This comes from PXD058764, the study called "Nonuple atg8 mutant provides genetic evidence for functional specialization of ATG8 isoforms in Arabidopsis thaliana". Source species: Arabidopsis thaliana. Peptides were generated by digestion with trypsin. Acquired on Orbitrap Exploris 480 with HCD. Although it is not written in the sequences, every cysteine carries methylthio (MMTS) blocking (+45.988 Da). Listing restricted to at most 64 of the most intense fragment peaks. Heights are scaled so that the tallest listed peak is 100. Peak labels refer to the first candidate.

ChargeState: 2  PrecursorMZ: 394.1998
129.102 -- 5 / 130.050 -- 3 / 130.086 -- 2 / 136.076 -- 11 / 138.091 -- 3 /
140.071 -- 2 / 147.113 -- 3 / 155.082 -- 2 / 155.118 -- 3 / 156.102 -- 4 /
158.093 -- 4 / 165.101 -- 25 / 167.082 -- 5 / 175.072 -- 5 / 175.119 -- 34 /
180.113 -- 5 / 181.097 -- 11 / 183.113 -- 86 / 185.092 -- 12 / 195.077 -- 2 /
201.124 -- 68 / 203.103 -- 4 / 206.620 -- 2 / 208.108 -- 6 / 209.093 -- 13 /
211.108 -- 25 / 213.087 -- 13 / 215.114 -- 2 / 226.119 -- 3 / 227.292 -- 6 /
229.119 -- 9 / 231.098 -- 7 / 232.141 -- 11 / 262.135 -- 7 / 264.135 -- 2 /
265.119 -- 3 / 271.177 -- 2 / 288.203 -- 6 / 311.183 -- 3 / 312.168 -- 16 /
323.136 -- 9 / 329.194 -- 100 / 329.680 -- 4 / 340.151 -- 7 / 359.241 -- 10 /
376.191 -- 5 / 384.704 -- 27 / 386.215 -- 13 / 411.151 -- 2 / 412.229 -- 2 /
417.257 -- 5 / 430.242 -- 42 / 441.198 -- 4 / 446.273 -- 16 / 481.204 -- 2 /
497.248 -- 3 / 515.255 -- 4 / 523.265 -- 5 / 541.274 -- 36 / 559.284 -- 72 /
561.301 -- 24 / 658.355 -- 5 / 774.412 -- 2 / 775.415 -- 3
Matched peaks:
ion	m/z
y3	329.194
y5	559.284
a2	201.124
y4	430.242
y5-H2O	541.274
y1	175.119
b2-H2O	211.108
y3-NH3	312.168
int ET-H2O	213.087
y2	232.141
b2	229.119
b3-H2O	340.151
int ET	231.098
y6	658.355
y1-NH3	158.093
int ET-CO	203.103
y6(2+)	329.680
b4-H2O	441.198
y3-H2O	311.183
int PG	155.082
y2-NH3	215.114
y4-H2O	412.229
y4-H2O(2+)	206.620
Candidate peptides: {"EVETPGR": "99%"}
Formula: C32H54N10O13
Calculated monoisotopic mass: 786.3872 Da
Explained intensity: 56%
Measured neutral mass: 786.385 Da
Order taken from the database: none